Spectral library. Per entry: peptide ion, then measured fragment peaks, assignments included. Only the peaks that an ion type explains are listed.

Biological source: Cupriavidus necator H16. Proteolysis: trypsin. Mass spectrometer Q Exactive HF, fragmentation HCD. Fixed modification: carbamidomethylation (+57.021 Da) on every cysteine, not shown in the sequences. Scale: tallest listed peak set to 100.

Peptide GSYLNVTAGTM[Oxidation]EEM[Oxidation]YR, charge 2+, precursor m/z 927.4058
136.076; 49 immonium Y
175.119; 16 y1
186.124; 7 int. NV-CO
214.119; 3 int. NV
228.135; 10 int. LN
277.155; 7 int. YL
280.130; 2 a3
290.114; 48 b3-H2O
308.124; 33 b3
315.166; 2 int. NVT
327.202; 7 int. LNV
338.182; 4 y2
391.198; 13 int. YLN
393.214; 11 a4
421.208; 9 b4
485.216; 7 y3
490.268; 2 int. YLNV
517.240; 3 b5-H2O
518.225; 21 b5-NH3
535.252; 7 b5
614.258; 4 y4
616.309; 3 b6-H2O
617.292; 16 b6-NH3
634.318; 17 b6
718.342; 10 b7-NH3
735.362; 2 b7
743.305; 6 y5
788.397; 3 b8-H2O
789.385; 3 b8-NH3
806.403; 3 b8
863.417; 2 b9
890.337; 4 y6
984.409; 42 y8-CH4SO
1030.396; 4 y8-H2O
1048.409; 59 y8
1055.446; 39 y9-CH4SO
1101.431; 3 y9-H2O
1119.446; 46 y9
1156.494; 85 y10-CH4SO
1202.482; 7 y10-H2O
1220.492; 100 y10
1255.565; 22 y11-CH4SO
1301.559; 2 y11-H2O
1319.563; 23 y11
1369.606; 24 b13
1433.607; 23 y12
Confidence: 0.99